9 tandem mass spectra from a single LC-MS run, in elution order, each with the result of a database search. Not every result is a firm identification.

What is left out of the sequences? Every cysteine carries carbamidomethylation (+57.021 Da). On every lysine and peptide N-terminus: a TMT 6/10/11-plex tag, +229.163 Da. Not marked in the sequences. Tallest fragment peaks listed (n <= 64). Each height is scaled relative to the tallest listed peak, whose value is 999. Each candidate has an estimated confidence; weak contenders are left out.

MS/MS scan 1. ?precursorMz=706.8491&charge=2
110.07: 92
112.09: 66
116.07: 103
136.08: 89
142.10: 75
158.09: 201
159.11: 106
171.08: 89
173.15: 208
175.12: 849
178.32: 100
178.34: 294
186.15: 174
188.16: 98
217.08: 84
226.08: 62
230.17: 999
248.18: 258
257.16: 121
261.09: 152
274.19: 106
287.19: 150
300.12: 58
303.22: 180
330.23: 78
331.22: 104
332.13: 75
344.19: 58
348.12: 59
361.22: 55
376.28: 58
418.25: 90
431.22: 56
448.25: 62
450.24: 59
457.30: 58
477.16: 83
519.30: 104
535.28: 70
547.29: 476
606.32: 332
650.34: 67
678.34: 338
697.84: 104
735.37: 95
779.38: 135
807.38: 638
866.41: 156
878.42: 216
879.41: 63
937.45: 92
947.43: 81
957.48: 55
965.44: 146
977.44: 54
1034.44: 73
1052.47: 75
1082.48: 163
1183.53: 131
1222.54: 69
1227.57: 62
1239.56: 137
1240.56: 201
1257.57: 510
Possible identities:
- TSEMEASSSVR (99%)
Modified residues: only the fixed ones
Molecular formula: C53[13C]4H98N15[15N]O23S
Calculated monoisotopic mass: 1411.6816 Da
Matched intensity: 66%
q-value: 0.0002
From protein: Titin (TTN, Q8WZ42)
Ion assignments: 112.09 (imm R-NH3), 158.09 (y1-NH3), 175.12 (y1), 217.08 (SE internal), 230.17 (cleaved tag), 257.16 (y2-NH3), 261.09 (EM internal), 274.19 (y2), 303.22 (a1), 331.22 (b1), 332.13 (MEA internal), 344.19 (y3-NH3), 348.12 (SEM internal), 361.22 (y3), 418.25 (b2), 431.22 (y4-NH3), 448.25 (y4), 477.16 (SEME internal), 519.30 (a3), 535.28 (y5), 547.29 (b3), 606.32 (y6), 650.34 (a4), 678.34 (b4), 697.84 (precursor-H2O 2+), 735.37 (y7), 779.38 (a5), 807.38 (b5), 866.41 (y8), 878.42 (b6), 937.45 (a7), 947.43 (b7-H2O), 965.44 (b7), 977.44 (y9-H2O), 1052.47 (b8), 1082.48 (y10)

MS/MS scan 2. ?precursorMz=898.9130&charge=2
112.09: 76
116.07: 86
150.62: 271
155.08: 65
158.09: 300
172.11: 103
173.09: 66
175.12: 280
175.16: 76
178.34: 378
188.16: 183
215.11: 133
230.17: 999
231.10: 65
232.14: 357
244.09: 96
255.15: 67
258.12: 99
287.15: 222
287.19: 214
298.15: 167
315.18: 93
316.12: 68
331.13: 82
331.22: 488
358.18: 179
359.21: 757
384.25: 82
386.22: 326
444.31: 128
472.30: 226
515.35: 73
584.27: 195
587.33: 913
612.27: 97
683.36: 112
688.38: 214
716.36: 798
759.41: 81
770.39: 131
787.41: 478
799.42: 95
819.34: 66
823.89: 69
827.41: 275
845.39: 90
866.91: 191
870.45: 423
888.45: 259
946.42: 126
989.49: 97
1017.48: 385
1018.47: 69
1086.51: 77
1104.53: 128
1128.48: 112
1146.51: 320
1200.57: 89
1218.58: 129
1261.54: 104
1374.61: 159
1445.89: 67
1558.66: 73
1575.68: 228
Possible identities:
- ELDEATESNEAM(+15.99)GR (99%)
Modified residues: oxidation on M12
Molecular formula: C68[13C]4H118N19[15N]O31S
Calculated monoisotopic mass: 1795.8097 Da
Matched intensity: 67%
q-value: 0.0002
From protein: Myosin-11 (MYH11, P35749)
Ion assignments: 112.09 (imm R-NH3), 155.08 (AT-H2O internal), 158.09 (y1-NH3), 173.09 (AT internal), 175.12 (y1), 215.11 (y2-NH3), 230.17 (cleaved tag), 231.10 (TE internal), 232.14 (y2), 244.09 (NE internal), 315.18 (y3-CH4SO), 316.12 (DEA internal), 331.13 (ESN internal), 331.22 (a1), 359.21 (b1), 386.22 (y4-CH4SO), 444.31 (a2), 472.30 (b2), 587.33 (b3), 688.38 (a4), 716.36 (b4), 759.41 (a5), 787.41 (b5), 866.91 (precursor-CH4SO 2+), 870.45 (b6-H2O), 888.45 (b6), 946.42 (y9-CH4SO), 1086.51 (b8-H2O), 1104.53 (b8), 1146.51 (y11-CH4SO), 1200.57 (b9-H2O), 1218.58 (b9), 1374.61 (y13-CH4SO)

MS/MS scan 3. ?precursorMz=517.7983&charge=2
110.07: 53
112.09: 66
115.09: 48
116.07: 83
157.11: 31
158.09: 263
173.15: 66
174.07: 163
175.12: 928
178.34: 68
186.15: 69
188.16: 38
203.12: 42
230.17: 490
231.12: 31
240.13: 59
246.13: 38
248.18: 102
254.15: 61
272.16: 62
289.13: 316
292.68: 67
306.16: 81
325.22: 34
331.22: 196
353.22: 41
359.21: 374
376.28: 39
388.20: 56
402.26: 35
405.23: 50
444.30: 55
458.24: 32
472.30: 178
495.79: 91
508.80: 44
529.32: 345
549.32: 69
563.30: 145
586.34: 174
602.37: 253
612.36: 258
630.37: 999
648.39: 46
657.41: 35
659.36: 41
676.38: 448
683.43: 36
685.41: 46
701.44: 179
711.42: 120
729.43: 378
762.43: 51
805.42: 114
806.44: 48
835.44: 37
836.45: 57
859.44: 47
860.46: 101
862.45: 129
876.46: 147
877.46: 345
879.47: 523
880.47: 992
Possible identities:
- ELGTVMR (99%)
Modified residues: only the fixed ones
Molecular formula: C41[13C]4H80N11[15N]O13S
Calculated monoisotopic mass: 1033.5793 Da
Matched intensity: 61%
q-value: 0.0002
Ion assignments: 112.09 (imm R-NH3), 157.11 (y1-H2O), 158.09 (y1-NH3), 175.12 (y1), 203.12 (VM-CO internal), 230.17 (cleaved tag), 231.12 (VM internal), 254.15 (LGT-H2O internal), 272.16 (LGT internal), 289.13 (y2-NH3), 306.16 (y2), 331.22 (a1), 359.21 (b1), 388.20 (y3-NH3), 405.23 (y3), 444.30 (a2), 472.30 (b2), 508.80 (precursor-H2O 2+), 529.32 (b3), 563.30 (y5), 602.37 (a4), 612.36 (b4-H2O), 630.37 (b4), 659.36 (y6-NH3), 676.38 (y6), 701.44 (a5), 711.42 (b5-H2O), 729.43 (b5)

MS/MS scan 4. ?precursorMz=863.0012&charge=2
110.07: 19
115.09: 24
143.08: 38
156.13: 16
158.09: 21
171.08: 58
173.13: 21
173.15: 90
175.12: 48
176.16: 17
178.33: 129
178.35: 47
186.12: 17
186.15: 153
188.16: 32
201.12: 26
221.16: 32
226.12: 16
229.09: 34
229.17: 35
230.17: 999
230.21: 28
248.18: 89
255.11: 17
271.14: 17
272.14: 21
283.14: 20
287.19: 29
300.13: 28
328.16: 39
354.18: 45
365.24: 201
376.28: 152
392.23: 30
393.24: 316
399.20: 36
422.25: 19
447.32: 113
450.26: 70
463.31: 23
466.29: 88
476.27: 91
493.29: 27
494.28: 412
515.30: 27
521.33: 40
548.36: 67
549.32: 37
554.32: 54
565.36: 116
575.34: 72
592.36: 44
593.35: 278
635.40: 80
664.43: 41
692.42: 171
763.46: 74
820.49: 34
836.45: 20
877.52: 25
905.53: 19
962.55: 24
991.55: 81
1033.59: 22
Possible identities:
- YTVVAGGNVSTAK (99%)
Modified residues: only the fixed ones
Molecular formula: C71[13C]8H131N17[15N]2O23
Calculated monoisotopic mass: 1723.9874 Da
Matched intensity: 70%
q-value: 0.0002
From protein: Titin (TTN, Q8WZ42)
Ion assignments: 201.12 (TV internal), 229.09 (GGN internal), 230.17 (cleaved tag), 271.14 (GNV internal), 328.16 (GGNV internal), 365.24 (a1), 376.28 (y1), 393.24 (b1), 447.32 (y2), 466.29 (a2), 476.27 (b2-H2O), 494.28 (b2), 548.36 (y3), 565.36 (a3), 575.34 (b3-H2O), 593.35 (b3), 635.40 (y4), 664.43 (a4), 692.42 (b4), 763.46 (b5), 820.49 (b6), 905.53 (y7), 962.55 (y8), 991.55 (b8), 1033.59 (y9)

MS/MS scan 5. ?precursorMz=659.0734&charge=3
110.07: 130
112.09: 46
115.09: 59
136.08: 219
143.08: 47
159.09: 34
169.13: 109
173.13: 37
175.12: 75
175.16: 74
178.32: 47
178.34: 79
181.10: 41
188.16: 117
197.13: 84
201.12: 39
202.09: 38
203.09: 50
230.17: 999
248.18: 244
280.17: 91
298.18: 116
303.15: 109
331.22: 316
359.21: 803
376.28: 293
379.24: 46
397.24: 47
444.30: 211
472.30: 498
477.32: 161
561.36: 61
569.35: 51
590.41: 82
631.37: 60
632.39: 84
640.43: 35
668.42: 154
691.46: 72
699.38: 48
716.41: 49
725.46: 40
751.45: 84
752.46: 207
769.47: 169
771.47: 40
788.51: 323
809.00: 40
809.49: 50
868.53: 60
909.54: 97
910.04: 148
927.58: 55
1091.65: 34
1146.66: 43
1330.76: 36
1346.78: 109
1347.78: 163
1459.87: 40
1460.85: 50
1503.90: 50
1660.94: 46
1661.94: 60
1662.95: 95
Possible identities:
- EIPVTVYRPTLTK (99%)
Modified residues: only the fixed ones
Molecular formula: C86[13C]8H157N19[15N]2O24
Calculated monoisotopic mass: 1974.1919 Da
Matched intensity: 69%
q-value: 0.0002
From protein: Isoform 3 of Periostin (POSTN, Q15063-3)
Ion assignments: 112.09 (imm R-NH3), 136.08 (imm Y), 169.13 (PV-CO internal), 173.13 (VT-CO internal), 197.13 (PV internal), 201.12 (VT internal), 230.17 (cleaved tag), 280.17 (PVT-H2O internal), 298.18 (PVT internal), 331.22 (a1), 359.21 (b1), 376.28 (y1), 397.24 (PVTV internal), 444.30 (a2), 472.30 (b2), 477.32 (y2), 569.35 (b3), 590.41 (y3), 640.43 (a4), 668.42 (b4), 691.46 (y4), 716.41 (PVTVYR internal), 751.45 (b5-H2O), 752.46 (y11 2+), 769.47 (b5), 788.51 (y5), 809.00 (y12 2+), 868.53 (b6), 927.58 (y6-NH3), 1503.90 (y11)

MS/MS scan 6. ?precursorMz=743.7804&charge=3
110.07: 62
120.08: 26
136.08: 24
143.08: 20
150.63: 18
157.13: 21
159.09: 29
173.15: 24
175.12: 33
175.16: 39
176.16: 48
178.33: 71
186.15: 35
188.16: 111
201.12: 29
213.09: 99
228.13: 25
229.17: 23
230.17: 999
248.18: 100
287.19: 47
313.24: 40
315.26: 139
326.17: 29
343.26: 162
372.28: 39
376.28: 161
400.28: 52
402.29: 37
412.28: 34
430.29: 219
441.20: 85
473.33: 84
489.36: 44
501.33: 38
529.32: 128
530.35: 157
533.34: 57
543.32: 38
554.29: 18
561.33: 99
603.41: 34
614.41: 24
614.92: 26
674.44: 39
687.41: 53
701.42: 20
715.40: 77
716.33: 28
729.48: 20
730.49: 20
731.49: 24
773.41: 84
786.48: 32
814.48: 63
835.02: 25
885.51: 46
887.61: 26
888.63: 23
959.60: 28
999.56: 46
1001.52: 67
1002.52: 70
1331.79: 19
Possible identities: unidentified

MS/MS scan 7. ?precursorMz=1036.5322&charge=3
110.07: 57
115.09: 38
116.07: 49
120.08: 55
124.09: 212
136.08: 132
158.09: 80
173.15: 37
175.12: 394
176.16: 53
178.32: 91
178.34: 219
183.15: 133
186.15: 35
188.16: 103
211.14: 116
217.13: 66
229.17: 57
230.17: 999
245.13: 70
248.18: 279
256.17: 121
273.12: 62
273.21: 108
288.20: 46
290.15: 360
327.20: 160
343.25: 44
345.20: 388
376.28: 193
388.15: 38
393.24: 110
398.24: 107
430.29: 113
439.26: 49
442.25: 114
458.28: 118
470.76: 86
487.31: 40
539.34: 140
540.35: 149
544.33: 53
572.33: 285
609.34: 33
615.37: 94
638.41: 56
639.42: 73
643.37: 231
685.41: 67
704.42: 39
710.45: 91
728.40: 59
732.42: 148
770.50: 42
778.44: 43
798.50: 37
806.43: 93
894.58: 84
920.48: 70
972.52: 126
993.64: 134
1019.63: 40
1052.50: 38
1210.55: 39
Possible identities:
- DINAYNCEEPTEKLPFPIIDDR (90%)
Modified residues: only the fixed ones
Molecular formula: C132[13C]8H217N31[15N]2O44S
Calculated monoisotopic mass: 3106.5687 Da
Matched intensity: 50%
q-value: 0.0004
From protein: Peroxiredoxin-6 (PRDX6, P30041)
Ion assignments: 120.08 (imm F), 136.08 (imm Y), 158.09 (y1-NH3), 175.12 (y1), 230.17 (cleaved tag), 273.12 (y2-NH3), 290.15 (y2), 345.20 (b1), 388.15 (y3-NH3), 430.29 (a2), 439.26 (PIID internal), 458.28 (b2), 544.33 (a3), 572.33 (b3), 615.37 (a4), 643.37 (b4), 685.41 (PTEK internal), 728.40 (y6), 798.50 (PTEKL internal), 806.43 (b5), 920.48 (b6), 972.52 (y8)

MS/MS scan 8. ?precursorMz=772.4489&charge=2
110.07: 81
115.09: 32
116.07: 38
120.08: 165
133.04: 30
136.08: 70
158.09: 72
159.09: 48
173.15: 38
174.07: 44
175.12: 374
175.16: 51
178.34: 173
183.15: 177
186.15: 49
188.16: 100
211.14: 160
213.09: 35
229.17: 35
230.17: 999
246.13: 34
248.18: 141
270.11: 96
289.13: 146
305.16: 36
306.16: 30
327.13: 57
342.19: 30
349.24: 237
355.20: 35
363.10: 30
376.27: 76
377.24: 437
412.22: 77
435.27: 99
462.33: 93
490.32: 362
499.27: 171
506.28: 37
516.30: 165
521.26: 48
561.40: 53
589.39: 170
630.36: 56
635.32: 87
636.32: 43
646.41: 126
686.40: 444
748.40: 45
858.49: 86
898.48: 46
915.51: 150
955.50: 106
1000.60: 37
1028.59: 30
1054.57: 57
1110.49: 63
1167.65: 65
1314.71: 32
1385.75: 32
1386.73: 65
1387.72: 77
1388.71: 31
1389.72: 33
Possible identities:
- FLVGPDGIPIMR (99%)
Modified residues: only the fixed ones
Molecular formula: C69[13C]4H119N16[15N]O17S
Calculated monoisotopic mass: 1542.8795 Da
Matched intensity: 72%
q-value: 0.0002
From protein: Glutathione peroxidase 3 (GPX3, P22352)
Ion assignments: 120.08 (imm F), 158.09 (y1-NH3), 175.12 (y1), 183.15 (IP-CO internal), 211.14 (IP internal), 213.09 (PD internal), 230.17 (cleaved tag), 270.11 (GPD internal), 289.13 (y2-NH3), 306.16 (y2), 327.13 (GPDG internal), 342.19 (PIM internal), 349.24 (a1), 377.24 (b1), 462.33 (a2), 490.32 (b2), 499.27 (y4-NH3), 516.30 (y4), 561.40 (a3), 589.39 (b3), 646.41 (b4), 686.40 (y6), 858.49 (b6), 898.48 (y8), 915.51 (b7), 955.50 (y9), 1000.60 (a8), 1028.59 (b8), 1054.57 (y10), 1167.65 (y11)

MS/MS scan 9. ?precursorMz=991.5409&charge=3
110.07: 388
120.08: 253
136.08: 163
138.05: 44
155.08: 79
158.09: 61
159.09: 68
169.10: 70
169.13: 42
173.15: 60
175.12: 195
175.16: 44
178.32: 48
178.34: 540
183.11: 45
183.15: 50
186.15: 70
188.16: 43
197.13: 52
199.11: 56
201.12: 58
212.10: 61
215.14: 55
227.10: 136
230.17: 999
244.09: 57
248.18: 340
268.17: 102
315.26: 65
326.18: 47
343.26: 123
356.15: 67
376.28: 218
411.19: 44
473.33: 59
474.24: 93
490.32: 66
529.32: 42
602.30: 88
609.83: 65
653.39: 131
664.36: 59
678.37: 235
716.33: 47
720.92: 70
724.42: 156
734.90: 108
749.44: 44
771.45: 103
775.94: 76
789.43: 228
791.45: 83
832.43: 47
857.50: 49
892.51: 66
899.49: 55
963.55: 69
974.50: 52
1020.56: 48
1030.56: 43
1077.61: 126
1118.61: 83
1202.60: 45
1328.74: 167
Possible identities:
- LFYAPAAGGPEELVPIPGNTNYAILR (90%)
Modified residues: only the fixed ones
Molecular formula: C136[13C]4H215N32[15N]O38
Calculated monoisotopic mass: 2971.6010 Da
Matched intensity: 43%
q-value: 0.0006
From protein: Collagen alpha-1(XII) chain (COL12A1, Q99715)
Ion assignments: 120.08 (imm F), 136.08 (imm Y), 158.09 (y1-NH3), 175.12 (y1), 212.10 (GGP internal), 230.17 (cleaved tag), 268.17 (IPG internal), 315.26 (a1), 343.26 (b1), 356.15 (PEE internal), 474.24 (y8-NH3 2+), 490.32 (b2), 653.39 (b3), 724.42 (b4), 749.44 (y6), 892.51 (b6), 963.55 (b7), 1020.56 (b8), 1077.61 (b9), 1118.61 (y10), 1328.74 (y12)

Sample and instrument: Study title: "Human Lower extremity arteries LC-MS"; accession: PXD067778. The sample derives from Homo sapiens. The study screens proteins in lower extremity arteries from patients with type 2 diabetes and from non-diabetic controls to find therapeutic targets for diabetic vascular complications. Three diabetic and three control artery samples, obtained at amputation, were labelled with a 6-plex TMT and measured together in repeated injections. The sample: material: lower extremity artery. Digestion enzyme: trypsin. Fragmentation by HCD; spectra measured on TripleTOF 5600.